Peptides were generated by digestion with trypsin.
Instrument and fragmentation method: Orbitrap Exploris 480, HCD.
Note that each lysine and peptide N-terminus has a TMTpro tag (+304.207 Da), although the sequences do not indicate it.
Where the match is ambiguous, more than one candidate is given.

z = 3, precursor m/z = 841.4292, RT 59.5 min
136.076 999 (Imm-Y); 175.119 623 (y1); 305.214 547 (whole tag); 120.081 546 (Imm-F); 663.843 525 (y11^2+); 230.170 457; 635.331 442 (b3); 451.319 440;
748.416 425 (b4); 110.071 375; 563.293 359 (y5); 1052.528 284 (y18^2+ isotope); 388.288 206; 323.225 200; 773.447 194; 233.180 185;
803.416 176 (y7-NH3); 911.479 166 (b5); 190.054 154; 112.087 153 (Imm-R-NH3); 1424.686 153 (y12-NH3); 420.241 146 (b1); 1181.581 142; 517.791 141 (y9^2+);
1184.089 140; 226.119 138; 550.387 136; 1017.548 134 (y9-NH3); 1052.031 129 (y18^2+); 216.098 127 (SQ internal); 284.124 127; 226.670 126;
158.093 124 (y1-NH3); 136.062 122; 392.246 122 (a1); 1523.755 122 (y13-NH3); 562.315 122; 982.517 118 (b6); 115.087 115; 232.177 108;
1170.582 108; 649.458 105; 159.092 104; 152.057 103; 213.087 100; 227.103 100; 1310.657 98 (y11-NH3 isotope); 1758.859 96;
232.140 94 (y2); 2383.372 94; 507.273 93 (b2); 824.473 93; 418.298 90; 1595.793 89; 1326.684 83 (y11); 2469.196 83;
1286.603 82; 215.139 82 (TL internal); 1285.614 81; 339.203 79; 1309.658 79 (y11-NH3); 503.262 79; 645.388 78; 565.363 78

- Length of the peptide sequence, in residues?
  Number of residues: 19.

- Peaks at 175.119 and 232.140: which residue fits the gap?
  The spacing comes out at 57.021. That corresponds to glycine (G), residue mass 57.021.

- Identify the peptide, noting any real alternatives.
  DSQLYAVDYETLTRPFSGR
Conf.: very high, 99%

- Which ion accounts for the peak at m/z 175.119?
  You are looking at y1 at m/z 175.119, which corresponds to the last residue (R), charge 1+.

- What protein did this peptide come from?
  Small ribosomal subunit protein mS34 (MRPS34, P82930), residues 30 to 48.